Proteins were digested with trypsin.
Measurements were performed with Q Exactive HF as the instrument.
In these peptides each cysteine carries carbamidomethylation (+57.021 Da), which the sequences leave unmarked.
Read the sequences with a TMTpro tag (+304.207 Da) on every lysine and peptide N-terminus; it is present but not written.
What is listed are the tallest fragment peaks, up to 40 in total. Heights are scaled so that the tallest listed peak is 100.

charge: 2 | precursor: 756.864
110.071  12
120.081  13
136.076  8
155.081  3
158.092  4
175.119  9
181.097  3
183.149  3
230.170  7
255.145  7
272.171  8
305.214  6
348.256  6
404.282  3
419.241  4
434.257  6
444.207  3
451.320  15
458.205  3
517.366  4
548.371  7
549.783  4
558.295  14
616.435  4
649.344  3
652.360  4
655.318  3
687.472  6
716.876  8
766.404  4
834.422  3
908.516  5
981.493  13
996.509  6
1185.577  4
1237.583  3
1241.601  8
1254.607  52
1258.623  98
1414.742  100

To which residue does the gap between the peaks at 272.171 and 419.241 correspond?
They sit 147.070 apart, and that matches phenylalanine (F) (residue mass 147.068).

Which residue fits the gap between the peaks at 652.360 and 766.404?
The residue mass of asparagine (N) is 114.043, which matches the gap of 114.044.

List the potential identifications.
EFANFT[+79.9663]FPR [very strong]

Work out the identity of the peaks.
mz,ion
120.081,imm F
158.092,y1-NH3
175.119,y1
255.145,y2-NH3
272.171,y2
305.214,cleaved tag
419.241,y3
434.257,b1
649.344,y5-H3PO4
652.360,b3
766.404,b4
834.422,y7-H3PO4
981.493,y8-H3PO4
996.509,b6-H3PO4